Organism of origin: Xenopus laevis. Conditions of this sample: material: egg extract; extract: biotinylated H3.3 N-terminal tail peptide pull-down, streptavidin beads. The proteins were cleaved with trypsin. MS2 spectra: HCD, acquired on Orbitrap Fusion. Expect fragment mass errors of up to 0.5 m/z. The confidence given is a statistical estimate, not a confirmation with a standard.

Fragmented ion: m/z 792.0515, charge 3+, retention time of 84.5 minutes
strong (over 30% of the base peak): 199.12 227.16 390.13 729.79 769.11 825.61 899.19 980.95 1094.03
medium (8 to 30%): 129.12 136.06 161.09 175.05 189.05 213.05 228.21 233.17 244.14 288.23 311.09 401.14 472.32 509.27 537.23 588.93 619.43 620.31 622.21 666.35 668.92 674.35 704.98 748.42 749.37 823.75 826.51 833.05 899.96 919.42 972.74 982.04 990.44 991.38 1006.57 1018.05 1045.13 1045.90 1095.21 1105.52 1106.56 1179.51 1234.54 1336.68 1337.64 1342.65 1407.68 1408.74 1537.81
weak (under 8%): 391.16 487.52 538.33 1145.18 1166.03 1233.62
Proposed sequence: STPEYFLEACQDNKEFAILR [0.99]
Modified residues: none | Formula: C106H160N26O34S | Calculated mass: 2373.1311 Da | Mass error: +0.7 ppm | Bond coverage: 17 of 19 | Taxon: Xenopus laevis | Order not fixed by the main ion series: S1-T2, N13-K14
Annotated peaks:
immonium Y 136.06
a2 161.09
y1 175.05
b2 189.05
y2 288.23
y3 401.14
y4 472.32
y5 619.43
y5 13C 620.31
y11 2+ 668.92
y18 3+ 729.79
y6 748.42
y13 2+ 769.11
y14 2+ 825.61
y15 2+ 899.19
y16 2+ 980.95
y8 990.44
y8 13C 991.38
y17 2+ 1045.13
y18 2+ 1094.03
y9 1105.52
y9 13C 1106.56
y10 1233.62
y11 1336.68
y12 1407.68